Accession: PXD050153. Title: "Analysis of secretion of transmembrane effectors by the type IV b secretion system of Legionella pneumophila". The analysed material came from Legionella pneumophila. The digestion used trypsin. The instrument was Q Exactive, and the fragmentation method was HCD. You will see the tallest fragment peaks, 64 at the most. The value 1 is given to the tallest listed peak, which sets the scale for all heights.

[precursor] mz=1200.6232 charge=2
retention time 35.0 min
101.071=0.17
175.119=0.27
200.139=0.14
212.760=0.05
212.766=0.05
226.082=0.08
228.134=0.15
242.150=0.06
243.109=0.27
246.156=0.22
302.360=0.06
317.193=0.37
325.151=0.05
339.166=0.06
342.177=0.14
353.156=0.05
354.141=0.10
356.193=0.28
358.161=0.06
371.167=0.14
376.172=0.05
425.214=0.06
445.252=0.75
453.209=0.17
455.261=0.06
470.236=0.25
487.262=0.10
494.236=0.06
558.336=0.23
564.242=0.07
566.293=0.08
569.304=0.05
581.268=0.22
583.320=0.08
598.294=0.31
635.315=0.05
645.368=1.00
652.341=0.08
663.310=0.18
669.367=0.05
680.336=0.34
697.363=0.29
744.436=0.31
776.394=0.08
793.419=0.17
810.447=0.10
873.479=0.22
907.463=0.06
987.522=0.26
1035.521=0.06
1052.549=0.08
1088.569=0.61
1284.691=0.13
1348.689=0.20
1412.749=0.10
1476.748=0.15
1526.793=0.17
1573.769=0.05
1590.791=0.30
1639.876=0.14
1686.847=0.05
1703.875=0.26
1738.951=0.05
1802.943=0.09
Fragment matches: [(101.071, "imm(Q)"), (175.119, "y1"), (200.139, "a2"), (228.134, "b2"), (242.150, "internal-LQ"), (243.109, "internal-QN"), (246.156, "y2"), (317.193, "y3"), (339.166, "b3-NH3"), (342.177, "internal-NQV"), (356.193, "b3"), (371.167, "internal-QNQ"), (445.252, "y4"), (453.209, "b4-NH3"), (455.261, "internal-NQVL"), (470.236, "b4"), (558.336, "y5"), (581.268, "b5-NH3"), (598.294, "b5"), (645.368, "y6"), (669.367, "a6"), (680.336, "b6-NH3"), (697.363, "b6"), (744.436, "y7"), (793.419, "b7-NH3"), (810.447, "b7"), (873.479, "y8"), (907.463, "b8-NH3"), (987.522, "y9"), (1035.521, "b9-NH3"), (1052.549, "b9"), (1088.569, "y10"), (1284.691, "y12-CH4SO"), (1348.689, "y12"), (1412.749, "y13-CH4SO"), (1476.748, "y13"), (1526.793, "y14-CH4SO"), (1573.769, "y14-NH3"), (1590.791, "y14"), (1639.876, "y15-CH4SO"), (1686.847, "y15-NH3"), (1703.875, "y15"), (1738.951, "y16-CH4SO"), (1802.943, "y16")]
Leading candidate: NLQNQVLNQM[+15.9949]ITNEVSIQAAR (prob. 99%)
Modified residues: oxidation on M10
Theoretical neutral mass: 2399.2227 Da
Precursor mass error: +3.8 ppm
Intensity explained: 87%
Bonds covered: 18 of 20
Order not fixed by the main ion series: N1-L2, M10-I11